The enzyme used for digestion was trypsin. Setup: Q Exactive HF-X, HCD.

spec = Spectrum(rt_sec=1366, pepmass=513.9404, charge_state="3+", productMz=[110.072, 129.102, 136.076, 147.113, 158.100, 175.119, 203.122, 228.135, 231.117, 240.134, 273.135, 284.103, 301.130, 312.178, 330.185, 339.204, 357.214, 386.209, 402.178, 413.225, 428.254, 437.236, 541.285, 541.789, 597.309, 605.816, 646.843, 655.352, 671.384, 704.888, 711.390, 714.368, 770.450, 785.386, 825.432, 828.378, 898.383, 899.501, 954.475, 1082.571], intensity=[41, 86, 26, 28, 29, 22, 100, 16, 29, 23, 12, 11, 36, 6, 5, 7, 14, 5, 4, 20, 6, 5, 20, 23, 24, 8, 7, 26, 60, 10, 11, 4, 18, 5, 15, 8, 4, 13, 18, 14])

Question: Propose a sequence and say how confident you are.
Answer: MVVQKENGLQHTR
Assignment confidence: 99%

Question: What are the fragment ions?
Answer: a2 = 203.122 | imm(H) = 110.072 | b2 = 231.117 | y11 2+ = 655.352 | y10-NH3 2+ = 597.309 | y9 2+ = 541.789 | y1 = 175.119 | y4 = 541.285 | y3 = 413.225 | y8 = 954.475 | int. VQ = 228.135 | y7 = 825.432 | y9 = 1082.571 | y6 = 711.390 | y12 2+ = 704.888 | y10 2+ = 605.816 | y11-NH3 2+ = 646.843 | b3-H2O = 312.178 | y11 3+ = 437.236 | b3 = 330.185